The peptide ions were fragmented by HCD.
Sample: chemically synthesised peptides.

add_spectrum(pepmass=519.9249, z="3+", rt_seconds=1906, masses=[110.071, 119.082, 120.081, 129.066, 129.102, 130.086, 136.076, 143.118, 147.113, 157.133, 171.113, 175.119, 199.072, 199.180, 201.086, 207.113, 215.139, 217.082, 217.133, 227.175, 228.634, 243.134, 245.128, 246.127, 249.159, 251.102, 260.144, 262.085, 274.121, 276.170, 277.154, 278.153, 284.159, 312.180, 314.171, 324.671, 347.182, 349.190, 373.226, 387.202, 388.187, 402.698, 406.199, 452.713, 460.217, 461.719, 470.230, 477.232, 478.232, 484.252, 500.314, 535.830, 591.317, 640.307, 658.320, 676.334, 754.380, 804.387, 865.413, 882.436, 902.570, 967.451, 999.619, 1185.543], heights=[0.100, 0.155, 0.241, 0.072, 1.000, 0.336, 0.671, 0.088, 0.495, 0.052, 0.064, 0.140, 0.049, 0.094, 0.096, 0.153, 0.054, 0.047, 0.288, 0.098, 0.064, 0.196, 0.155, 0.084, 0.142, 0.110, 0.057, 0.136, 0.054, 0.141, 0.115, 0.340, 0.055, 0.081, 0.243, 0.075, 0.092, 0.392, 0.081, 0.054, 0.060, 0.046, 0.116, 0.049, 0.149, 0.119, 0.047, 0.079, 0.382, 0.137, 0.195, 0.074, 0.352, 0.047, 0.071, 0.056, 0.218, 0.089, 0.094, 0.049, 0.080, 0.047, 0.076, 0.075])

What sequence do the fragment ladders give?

The neutral mass is 1556.753 Da for the 3+ precursor at m/z 519.9249.

Beginning at water plus a proton (19.018), read the y ions from the C-terminus:
y1 147.113: +128.095 = K
y2 278.153: +131.040 = M
y3 349.190: +71.037 = A
y4 478.232: +129.042 = E
y5 591.317: +113.085 = L/I
y6 754.380: +163.063 = Y
y7 882.436: +128.056 = Q
y? 1185.543: +303.107 = a gap that this step does not resolve
Last y ion to MH+: 372.22 = a gap that this step does not resolve

We read the b series from the N-terminus, starting from a proton (1.007):
b2 245.128: +244.121 = a gap consistent with F + P, or L/I + M
b3 373.226: +128.098 = K
b? 676.334: +303.108 = a gap that this step does not resolve
b? 804.387: +128.053 = Q
b? 967.451: +163.064 = Y

So far the sequence reads [244.121]K[303.108]QYLEAMK, with masses in place of the unread parts. Mass does not tell L from I, so L stands for either.

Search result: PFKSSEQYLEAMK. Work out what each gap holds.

244.121 Da is PF, whose residues add up to 244.121.
303.108 Da is SSE, whose residues add up to 303.107.
Peptide mass: 1556.754 Da (calculated).

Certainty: 99%
Fragment matches:
- 147.113: y1
- 278.153: y2
- 349.190: y3
- 478.232: y4
- 591.317: y5
- 754.380: y6
- 882.436: y7
- 1185.543: y10
- 245.128: b2
- 373.226: b3
- 676.334: b6
- 804.387: b7
- 402.698: b7++
- 967.451: b8
- 129.102: y1-H2O
- 130.086: y1-NH3
- 260.144: y2-H2O
- 865.413: y7-NH3
- 658.320: b6-H2O
- 217.133: a2
- 199.072: internal SE-H2O
- 201.086: internal EA
- 215.139: internal LE-CO
- 217.082: internal SE
- 243.134: internal LE
- 249.159: internal YL-CO
- 276.170: internal FK
- 277.154: internal YL
- 314.171: internal LEA
- 388.187: internal YLE-H2O
- 406.199: internal YLE
- 477.232: internal YLEA
- 120.081: immonium F
- 136.076: immonium Y